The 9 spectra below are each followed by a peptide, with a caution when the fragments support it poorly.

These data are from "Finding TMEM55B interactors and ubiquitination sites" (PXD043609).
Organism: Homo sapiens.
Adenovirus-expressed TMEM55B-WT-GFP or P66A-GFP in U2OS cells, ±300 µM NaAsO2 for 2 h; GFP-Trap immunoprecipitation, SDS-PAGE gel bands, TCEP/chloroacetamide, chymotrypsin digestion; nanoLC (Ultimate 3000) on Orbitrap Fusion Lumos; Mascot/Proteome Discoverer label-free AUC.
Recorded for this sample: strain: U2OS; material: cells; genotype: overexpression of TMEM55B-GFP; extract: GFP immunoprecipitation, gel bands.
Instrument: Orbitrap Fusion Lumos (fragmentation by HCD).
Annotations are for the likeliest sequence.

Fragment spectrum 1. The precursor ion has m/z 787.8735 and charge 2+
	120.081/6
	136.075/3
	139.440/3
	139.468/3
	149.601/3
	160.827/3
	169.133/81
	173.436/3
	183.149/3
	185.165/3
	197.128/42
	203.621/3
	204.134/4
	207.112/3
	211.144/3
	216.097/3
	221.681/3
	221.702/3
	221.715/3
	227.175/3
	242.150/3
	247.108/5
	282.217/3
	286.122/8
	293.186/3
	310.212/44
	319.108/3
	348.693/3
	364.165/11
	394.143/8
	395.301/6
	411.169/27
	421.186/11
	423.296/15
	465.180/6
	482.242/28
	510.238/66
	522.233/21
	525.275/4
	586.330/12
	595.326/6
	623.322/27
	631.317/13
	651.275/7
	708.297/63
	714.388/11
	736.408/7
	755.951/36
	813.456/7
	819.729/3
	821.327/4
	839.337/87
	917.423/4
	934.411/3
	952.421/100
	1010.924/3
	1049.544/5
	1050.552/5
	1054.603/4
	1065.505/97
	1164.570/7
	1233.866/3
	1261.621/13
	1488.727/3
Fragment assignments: 952.421 -> y9+; 1065.505 -> y10+; 839.337 -> y8+; 169.133 -> internal-PV-CO; 510.238 -> b5+; 708.297 -> y7+; 310.212 -> internal-IPV; 197.128 -> internal-PV; 482.242 -> a5+; 411.169 -> b4+; 623.322 -> b6+; 522.233 -> y5+; 423.296 -> internal-IPVI; 631.317 -> y12++; 1261.621 -> y12+; 421.186 -> y4+; 364.165 -> y3+; 286.122 -> a3+; 651.275 -> y6+; 1164.570 -> y11+; 736.408 -> b7+; 595.326 -> a6+; 204.134 -> y2+; 821.327 -> y8-H2O+; 934.411 -> y9-H2O+; 227.175 -> internal-II; 211.144 -> internal-IP; 319.108 -> internal-TGC[Carbamidomethyl]; 183.149 -> internal-IP-CO
First choice: C[Pyro-carbamidomethyl]GIPVIIMGETGC[Carbamidomethyl]GK (more likely than not, 70%) or other (less likely, 30%)
Observed mass: 1573.732 Da

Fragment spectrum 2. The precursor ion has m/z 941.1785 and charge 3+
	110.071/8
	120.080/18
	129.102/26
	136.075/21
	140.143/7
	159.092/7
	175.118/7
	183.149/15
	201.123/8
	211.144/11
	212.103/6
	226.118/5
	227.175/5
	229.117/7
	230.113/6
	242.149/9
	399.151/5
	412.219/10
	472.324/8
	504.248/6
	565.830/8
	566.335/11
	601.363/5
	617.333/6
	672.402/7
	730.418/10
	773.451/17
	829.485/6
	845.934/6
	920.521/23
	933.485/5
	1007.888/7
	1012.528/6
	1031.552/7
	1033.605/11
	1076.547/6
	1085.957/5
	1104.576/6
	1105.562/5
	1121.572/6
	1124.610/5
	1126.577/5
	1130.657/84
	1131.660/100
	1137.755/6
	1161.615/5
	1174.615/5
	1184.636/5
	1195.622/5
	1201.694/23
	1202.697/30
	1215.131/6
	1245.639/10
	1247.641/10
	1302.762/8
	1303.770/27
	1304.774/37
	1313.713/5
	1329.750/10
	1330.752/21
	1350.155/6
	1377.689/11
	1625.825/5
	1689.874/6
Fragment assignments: 1131.660 -> y10+ isotope; 1130.657 -> y10+; 1202.697 -> y11+ isotope; 1201.694 -> y11+; 920.521 -> y8+; 1330.752 -> y12+ isotope; 120.080 -> imm. F; 773.451 -> y7+; 566.335 -> y10++ isotope; 1033.605 -> y9+; 730.418 -> b6+; 1245.639 -> b11+; 1329.750 -> y12+; 472.324 -> y4+; 565.830 -> y10++; 175.118 -> y1+; 672.402 -> y6+; 829.485 -> b7+; 504.248 -> b4+; 617.333 -> b5+; 601.363 -> y5+
First choice: LKDM[Oxidation]LIVETADMLQAPLFTAEALLR with an M+3 precursor (highly likely, 95%)
Molecular formula: C126H212N30O38S2 | Observed mass: 2820.514 Da (M+3 peak)

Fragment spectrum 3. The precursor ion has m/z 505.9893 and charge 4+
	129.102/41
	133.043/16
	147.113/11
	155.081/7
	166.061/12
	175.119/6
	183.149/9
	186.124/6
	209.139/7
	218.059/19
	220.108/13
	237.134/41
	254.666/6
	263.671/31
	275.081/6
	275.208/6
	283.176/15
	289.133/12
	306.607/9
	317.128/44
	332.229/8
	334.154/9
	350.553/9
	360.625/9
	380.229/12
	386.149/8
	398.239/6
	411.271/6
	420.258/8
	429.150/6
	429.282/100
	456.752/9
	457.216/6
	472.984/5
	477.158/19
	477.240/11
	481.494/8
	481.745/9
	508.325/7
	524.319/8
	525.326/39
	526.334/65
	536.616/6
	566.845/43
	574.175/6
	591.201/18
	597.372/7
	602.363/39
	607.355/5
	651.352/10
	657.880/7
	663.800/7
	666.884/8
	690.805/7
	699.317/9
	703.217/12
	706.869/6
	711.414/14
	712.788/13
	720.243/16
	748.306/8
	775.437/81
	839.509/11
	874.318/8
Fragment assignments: 429.282 -> y4+; 526.334 -> y5+; 317.128 -> b3+; 566.845 -> y11-H3PO4++; 129.102 -> y1-H2O+; 525.326 -> y10++; 602.363 -> y12-H3PO4++; 263.671 -> y5++; 477.158 -> b4+; 218.059 -> b2+; 591.201 -> b5+; 720.243 -> b6+; 133.043 -> a1+; 283.176 -> internal-PGK; 711.414 -> y7+; 712.788 -> b12++; 380.229 -> internal-PPGK; 289.133 -> a3+; 703.217 -> b6-NH3+; 147.113 -> y1+; 839.509 -> y8+; 651.352 -> y12++; 481.745 -> parent-H3PO4++++ isotope; 350.553 -> y10+++; 699.317 -> b13-H3PO4++; 481.494 -> parent-H3PO4++++; 420.258 -> y8++; 332.229 -> y3+; 874.318 -> b8-H3PO4+; 748.306 -> b13++; 666.884 -> y13-H3PO4++; 524.319 -> internal-PIKNA; 663.800 -> b12-H3PO4++; 155.081 -> internal-PG; 597.372 -> y6+; 186.124 -> internal-GK; 411.271 -> y4-H2O+; 706.869 -> y13-H2O++; 275.081 -> internal-C[Carbamidomethyl]N; 275.208 -> y2+; 574.175 -> b5-NH3+
First choice: C[Carbamidomethyl]GVC[Carbamidomethyl]NEAT[Phospho]PIKNAPPGKK (almost certain, 99%)
Molecular formula: C81H138N25O29PS2 | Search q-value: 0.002 | Observed mass: 2019.928 Da

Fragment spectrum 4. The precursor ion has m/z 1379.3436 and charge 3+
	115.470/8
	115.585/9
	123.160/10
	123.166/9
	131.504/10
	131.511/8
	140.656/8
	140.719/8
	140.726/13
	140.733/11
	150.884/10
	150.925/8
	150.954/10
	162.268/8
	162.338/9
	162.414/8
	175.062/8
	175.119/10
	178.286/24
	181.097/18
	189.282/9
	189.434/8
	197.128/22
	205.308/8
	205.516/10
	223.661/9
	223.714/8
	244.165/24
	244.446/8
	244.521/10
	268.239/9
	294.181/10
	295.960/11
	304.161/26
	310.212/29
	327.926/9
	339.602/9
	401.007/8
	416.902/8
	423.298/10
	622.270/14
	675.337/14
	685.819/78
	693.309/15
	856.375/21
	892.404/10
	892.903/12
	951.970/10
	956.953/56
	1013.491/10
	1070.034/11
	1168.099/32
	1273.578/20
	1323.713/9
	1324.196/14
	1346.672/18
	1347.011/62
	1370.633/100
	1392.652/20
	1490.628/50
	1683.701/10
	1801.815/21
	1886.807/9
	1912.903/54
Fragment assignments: 1370.633 -> y11+; 685.819 -> y11++; 1347.011 -> parent-H3PO4+++ isotope; 956.953 -> y17++; 1912.903 -> y17+; 1490.628 -> b12+; 1168.099 -> y21++; 310.212 -> internal-LPV; 304.161 -> y2+; 197.128 -> internal-PV; 856.375 -> b7+; 1801.815 -> b15+; 1273.578 -> y10+; 1392.652 -> b12-H3PO4+; 1346.672 -> parent-H3PO4+++; 693.309 -> b6+; 622.270 -> b5+; 675.337 -> y5+; 892.903 -> b15-NH3++; 1070.034 -> y19++; 1013.491 -> y18++; 175.119 -> y1+; 892.404 -> b15-H2O++; 423.298 -> internal-LPVL
First choice: RGS[Phospho]LQAYTFEEQPTLPVLLPTSSGLPPGWEEKQDER (highly likely, 85%) or other (less likely, 15%)
Molecular formula: C181H280N47O62P | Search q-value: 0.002 | Observed mass: 4135.009 Da

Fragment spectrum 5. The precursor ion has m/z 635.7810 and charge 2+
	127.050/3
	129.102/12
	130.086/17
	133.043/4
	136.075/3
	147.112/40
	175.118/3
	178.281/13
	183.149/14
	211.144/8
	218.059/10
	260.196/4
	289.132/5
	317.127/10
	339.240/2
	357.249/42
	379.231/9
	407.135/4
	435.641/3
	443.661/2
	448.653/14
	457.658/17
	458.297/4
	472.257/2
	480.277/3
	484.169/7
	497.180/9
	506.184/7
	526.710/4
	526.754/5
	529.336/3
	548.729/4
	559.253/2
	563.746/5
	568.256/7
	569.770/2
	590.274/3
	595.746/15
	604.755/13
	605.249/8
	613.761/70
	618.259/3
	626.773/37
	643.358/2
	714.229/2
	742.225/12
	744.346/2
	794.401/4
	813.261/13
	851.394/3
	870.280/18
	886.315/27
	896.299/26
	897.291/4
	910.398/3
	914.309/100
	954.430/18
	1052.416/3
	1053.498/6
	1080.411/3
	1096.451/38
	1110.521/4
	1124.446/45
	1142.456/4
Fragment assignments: 914.309 -> b8+; 1124.446 -> b10+; 357.249 -> y3+; 147.112 -> y1+; 1096.451 -> a10+; 626.773 -> parent-H2O++; 886.315 -> a8+; 896.299 -> b8-H2O+; 954.430 -> y8+; 130.086 -> y1-NH3+; 183.149 -> internal-PI-CO; 813.261 -> b7+; 129.102 -> y1-H2O+; 742.225 -> b6+; 218.059 -> b2+; 317.127 -> b3+; 211.144 -> internal-PI; 1053.498 -> y9+; 289.132 -> a3+; 133.043 -> a1+; 794.401 -> y7+; 458.297 -> y4+; 897.291 -> b8-NH3+; 260.196 -> y2+; 1110.521 -> y10+; 529.336 -> y5+; 714.229 -> a6+; 339.240 -> y3-H2O+
First choice: C[Carbamidomethyl]GVC[Carbamidomethyl]NEATPIK with a sodium ion in place of a proton (+21.982 Da) (unlocalised) (highly likely, 90%)
Observed mass: 1269.547 Da

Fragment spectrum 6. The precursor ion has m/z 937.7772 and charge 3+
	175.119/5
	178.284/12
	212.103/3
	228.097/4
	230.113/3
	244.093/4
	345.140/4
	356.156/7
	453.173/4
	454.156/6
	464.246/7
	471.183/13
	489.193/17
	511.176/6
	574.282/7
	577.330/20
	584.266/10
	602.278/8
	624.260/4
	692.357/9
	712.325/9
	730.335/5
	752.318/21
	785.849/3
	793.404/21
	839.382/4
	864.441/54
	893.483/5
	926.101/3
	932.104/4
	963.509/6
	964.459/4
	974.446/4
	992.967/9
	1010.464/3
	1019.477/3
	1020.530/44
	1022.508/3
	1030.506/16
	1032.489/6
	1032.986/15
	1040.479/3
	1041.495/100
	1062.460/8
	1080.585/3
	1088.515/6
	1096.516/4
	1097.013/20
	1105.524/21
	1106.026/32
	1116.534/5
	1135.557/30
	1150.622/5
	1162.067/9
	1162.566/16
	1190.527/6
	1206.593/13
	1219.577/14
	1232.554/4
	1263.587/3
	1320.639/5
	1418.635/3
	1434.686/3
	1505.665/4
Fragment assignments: no assignments
First choice: no peptide assigned
Observed mass: 2810.310 Da

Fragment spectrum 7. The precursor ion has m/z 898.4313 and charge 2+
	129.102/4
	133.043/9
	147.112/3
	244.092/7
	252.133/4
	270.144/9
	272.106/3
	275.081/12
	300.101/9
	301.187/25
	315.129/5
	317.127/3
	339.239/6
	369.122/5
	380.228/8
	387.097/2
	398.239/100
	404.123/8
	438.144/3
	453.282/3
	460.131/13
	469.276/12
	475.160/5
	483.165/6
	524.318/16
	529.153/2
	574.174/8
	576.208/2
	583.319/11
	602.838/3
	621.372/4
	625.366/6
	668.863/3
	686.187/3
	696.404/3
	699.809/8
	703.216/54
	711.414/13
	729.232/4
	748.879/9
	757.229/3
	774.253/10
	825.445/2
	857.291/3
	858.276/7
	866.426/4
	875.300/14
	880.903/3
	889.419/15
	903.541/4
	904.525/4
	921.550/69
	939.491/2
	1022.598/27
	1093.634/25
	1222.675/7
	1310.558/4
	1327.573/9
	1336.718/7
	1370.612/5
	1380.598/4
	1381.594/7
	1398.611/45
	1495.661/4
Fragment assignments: 398.239 -> y4+; 921.550 -> y9+; 703.216 -> b6+; 1398.611 -> b13+; 1022.598 -> y10+; 301.187 -> y3+; 1093.634 -> y11+; 524.318 -> internal-PIKNA; 889.419 -> parent-H2O++; 875.300 -> b8+; 711.414 -> y7+; 460.131 -> b4+; 275.081 -> internal-C[Carbamidomethyl]N; 469.276 -> y5+; 583.319 -> y6+; 774.253 -> b7+; 133.043 -> imm. C(cam); 748.879 -> y14++; 270.144 -> internal-ATP; 1327.573 -> b12+; 300.101 -> b3+; 699.809 -> b13++; 574.174 -> b5+; 404.123 -> internal-C[Carbamidomethyl]NE; 380.228 -> y4-H2O+; 1336.718 -> y13+; 244.092 -> internal-NE; 858.276 -> b8-NH3+; 1222.675 -> y12+; 1381.594 -> b13-NH3+; 339.239 -> internal-PIK; 475.160 -> internal-C[Carbamidomethyl]NEA; 1370.612 -> a13+; 315.129 -> internal-NEA; 621.372 -> internal-PIKNAP; 1310.558 -> b12-NH3+; 252.133 -> internal-PPG; 129.102 -> y1-H2O+; 904.525 -> y9-NH3+; 1380.598 -> b13-H2O+; 1495.661 -> b14+; 147.112 -> y1+; 668.863 -> y13++; 272.106 -> a3+; 317.127 -> internal-GVC[Carbamidomethyl]; 857.291 -> b8-H2O+; 757.229 -> b7-NH3+; 602.838 -> y12-H2O++; 453.282 -> internal-PIKN; 686.187 -> b6-NH3+
First choice: C[Pyro-carbamidomethyl]GVC[Carbamidomethyl]NEATPIKNAPPGK (more likely than not, 70%) or other (less likely, 30%)
Observed mass: 1794.848 Da

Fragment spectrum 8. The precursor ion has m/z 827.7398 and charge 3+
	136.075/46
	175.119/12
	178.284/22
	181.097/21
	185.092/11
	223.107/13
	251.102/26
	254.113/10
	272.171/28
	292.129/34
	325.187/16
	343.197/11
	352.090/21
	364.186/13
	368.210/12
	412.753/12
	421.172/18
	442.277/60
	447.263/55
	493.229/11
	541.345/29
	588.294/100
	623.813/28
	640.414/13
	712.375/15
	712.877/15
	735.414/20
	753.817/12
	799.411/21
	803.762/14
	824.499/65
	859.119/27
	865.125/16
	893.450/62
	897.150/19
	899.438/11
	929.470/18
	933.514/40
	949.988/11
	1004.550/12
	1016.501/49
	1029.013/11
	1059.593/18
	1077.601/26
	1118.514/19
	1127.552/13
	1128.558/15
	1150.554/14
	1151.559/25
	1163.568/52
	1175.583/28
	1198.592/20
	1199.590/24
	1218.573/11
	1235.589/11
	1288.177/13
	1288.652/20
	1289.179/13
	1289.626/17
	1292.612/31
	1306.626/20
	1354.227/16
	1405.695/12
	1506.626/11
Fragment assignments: 588.294 -> y11++; 824.499 -> y8+; 442.277 -> y4+; 447.263 -> y9-H3PO4++; 541.345 -> y5+; 623.813 -> y12++; 1175.583 -> y11+; 1077.601 -> y11-H3PO4+; 352.090 -> internal-PSS[Phospho]; 1306.626 -> b14+; 1118.514 -> b12-H2O+; 640.414 -> y6+; 412.753 -> y8++; 175.119 -> y1+; 1235.589 -> b13+; 1218.573 -> b13-NH3+
First choice: LSEGEGNGPPPTVAPSS[Phospho]PSVVPVAR (more likely than not, 80%) or LSEGEGNGPPPTVAPS[Phospho]SPSVVPVAR (less likely, 5%)
Same sequence; the site is what is uncertain.
Observed mass: 2480.198 Da

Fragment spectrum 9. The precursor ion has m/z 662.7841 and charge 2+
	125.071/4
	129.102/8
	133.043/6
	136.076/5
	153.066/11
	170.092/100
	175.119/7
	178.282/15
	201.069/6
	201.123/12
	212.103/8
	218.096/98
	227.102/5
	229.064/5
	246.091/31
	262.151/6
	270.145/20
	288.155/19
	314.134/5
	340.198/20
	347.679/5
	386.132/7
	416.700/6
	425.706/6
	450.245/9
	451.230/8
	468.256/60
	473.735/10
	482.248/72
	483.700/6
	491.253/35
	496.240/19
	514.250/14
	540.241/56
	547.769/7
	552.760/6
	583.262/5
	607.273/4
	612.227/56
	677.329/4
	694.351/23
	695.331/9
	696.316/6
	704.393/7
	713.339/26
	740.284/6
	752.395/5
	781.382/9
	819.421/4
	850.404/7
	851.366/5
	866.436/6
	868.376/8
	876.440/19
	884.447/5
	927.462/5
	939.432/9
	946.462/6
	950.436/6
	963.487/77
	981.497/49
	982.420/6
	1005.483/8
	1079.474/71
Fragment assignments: 218.096 -> a2+; 1079.474 -> y9+; 468.256 -> internal-PNKQ; 612.227 -> y5+; 540.241 -> y9++; 981.497 -> y9-H3PO4+; 491.253 -> y9-H3PO4++; 246.091 -> b2+; 713.339 -> b6+; 694.351 -> internal-PNKQPE; 340.198 -> internal-PNK; 288.155 -> y3-H3PO4+; 514.250 -> y5-H3PO4+; 201.123 -> y2-H2O+; 695.331 -> b6-H2O+; 939.432 -> b8+; 868.376 -> y7+; 212.103 -> internal-PN; 386.132 -> y3+; 982.420 -> y8+; 740.284 -> y6+; 696.316 -> b6-NH3+; 227.102 -> internal-PE; 884.447 -> y8-H3PO4+; 229.064 -> b2-NH3+
First choice: NMPNKQPES[Phospho]SL (about even, 55%) or NMPNKQPESS[Phospho]L (about even, 40%)
Same sequence; the site is what is uncertain.
Observed mass: 1323.554 Da